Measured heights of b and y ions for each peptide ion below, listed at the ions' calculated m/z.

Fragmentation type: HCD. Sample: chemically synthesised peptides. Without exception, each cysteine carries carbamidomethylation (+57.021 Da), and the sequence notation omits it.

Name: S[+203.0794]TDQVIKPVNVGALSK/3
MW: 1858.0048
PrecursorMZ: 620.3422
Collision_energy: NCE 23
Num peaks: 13
147.113 30 y1
234.145 280 y2
347.229 40 y3
475.287 220 y5
506.811 260 y10^2
563.353 340 y11^2
612.887 230 y12^2
676.917 719 y13^2
688.399 130 y7
734.430 879 y14^2
884.520 999 y9
1012.615 490 y10
1125.699 380 y11

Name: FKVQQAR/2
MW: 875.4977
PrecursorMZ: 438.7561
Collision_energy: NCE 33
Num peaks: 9
175.119 130 y1
246.156 40 y2
276.171 110 b2
365.222 160 y6^2
374.215 80 y3
375.239 60 b3
502.273 400 y4
601.342 999 y5
729.437 80 y6

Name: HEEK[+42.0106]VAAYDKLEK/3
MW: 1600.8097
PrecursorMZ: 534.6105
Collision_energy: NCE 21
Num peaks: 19
147.113 260 y1
259.171 130 y4^2
283.632 210 b4^2
333.166 829 b5^2
368.685 999 b6^2
398.216 559 y6^2
404.203 470 b7^2
433.735 509 y7^2
469.253 659 y8^2
566.257 619 b4
632.361 200 y5
665.325 829 b5
728.359 939 b12^2
732.883 549 y12^2
736.362 559 b6
795.425 929 y6
807.400 240 b7
866.462 929 y7
937.499 709 y8

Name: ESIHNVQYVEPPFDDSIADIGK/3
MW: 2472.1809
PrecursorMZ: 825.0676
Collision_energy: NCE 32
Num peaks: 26
147.113 70 y1
204.134 240 y2
317.218 210 y3
404.701 70 b7^2
432.245 60 y4
467.225 90 b4
486.233 90 b8^2
503.282 90 y5
535.767 20 b9^2
581.268 170 b5
589.290 180 y11^2
616.366 20 y6
637.817 999 y12^2
680.336 230 b6
703.398 80 y7
808.395 340 b7
818.425 70 y8
933.452 90 y9
971.458 300 b8
1070.526 100 b9
1072.518 30 y19^2
1080.521 70 y10
1177.573 170 y11
1199.569 160 b10
1274.626 270 y12
1403.669 20 y13

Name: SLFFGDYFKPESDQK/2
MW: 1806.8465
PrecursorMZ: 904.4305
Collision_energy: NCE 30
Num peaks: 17
147.113 150 y1
201.123 539 b2
275.171 330 y2
348.192 470 b3
477.230 180 y4
657.304 90 y11^2
703.326 999 y6
730.838 270 y12^2
804.372 350 y13^2
831.421 280 y7
978.489 220 y8
1141.552 290 y9
1256.579 60 y10
1313.601 420 y11
1460.669 190 y12
1533.690 70 b13
1607.738 60 y13

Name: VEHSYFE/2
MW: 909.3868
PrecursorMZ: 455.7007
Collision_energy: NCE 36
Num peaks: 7
148.060 999 y1
229.118 30 b2
295.129 190 y2
366.177 519 b3
453.209 430 b4
616.273 150 b5
763.341 30 b6